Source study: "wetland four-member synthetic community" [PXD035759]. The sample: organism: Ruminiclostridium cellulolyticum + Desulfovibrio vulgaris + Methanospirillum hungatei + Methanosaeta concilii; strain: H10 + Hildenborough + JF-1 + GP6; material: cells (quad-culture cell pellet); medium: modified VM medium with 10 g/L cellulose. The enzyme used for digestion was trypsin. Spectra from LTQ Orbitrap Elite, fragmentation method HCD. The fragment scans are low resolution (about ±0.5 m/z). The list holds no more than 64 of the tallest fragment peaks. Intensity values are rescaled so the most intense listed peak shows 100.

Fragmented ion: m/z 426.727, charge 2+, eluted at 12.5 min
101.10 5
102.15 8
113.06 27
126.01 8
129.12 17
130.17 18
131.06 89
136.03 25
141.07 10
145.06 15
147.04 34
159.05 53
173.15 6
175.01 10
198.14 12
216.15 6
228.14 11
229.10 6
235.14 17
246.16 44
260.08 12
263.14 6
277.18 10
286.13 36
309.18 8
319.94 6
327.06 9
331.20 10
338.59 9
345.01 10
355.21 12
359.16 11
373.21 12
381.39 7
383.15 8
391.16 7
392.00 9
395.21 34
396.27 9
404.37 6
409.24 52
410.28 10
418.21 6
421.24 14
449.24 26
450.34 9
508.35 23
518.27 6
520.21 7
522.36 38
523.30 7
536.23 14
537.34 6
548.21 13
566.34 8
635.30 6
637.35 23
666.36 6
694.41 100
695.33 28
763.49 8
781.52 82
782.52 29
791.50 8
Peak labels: 147.04 (y1 +K), 246.16 (y2 +V), 409.24 (y3 +Y), 522.36 (y4 +I), 637.35 (y5 +D), 694.41 (y6 +G), 781.52 (y7 +S), 159.05 (b2 +AS), 216.15 (b3 +G), 331.20 (b4 +D), 129.12 (y1-H2O), 228.14 (y2-H2O), 763.49 (y7-H2O), 141.07 (b2-H2O), 198.14 (b3-H2O), 131.06 (a2), 136.03 (imm(Y)), 410.28 (y3 isotope), 523.30 (y4 isotope), 695.33 (y6 isotope), 782.52 (y7 isotope)
Putative IDs:
1. ASGDIYVK, probability 99%
Theoretical neutral mass: 851.4389 Da; Source protein: NAD-dependent epimerase/dehydratase (Ccel_0969, B8I971); Precursor neutral mass: 851.439 Da; Order not shown by the fragments: none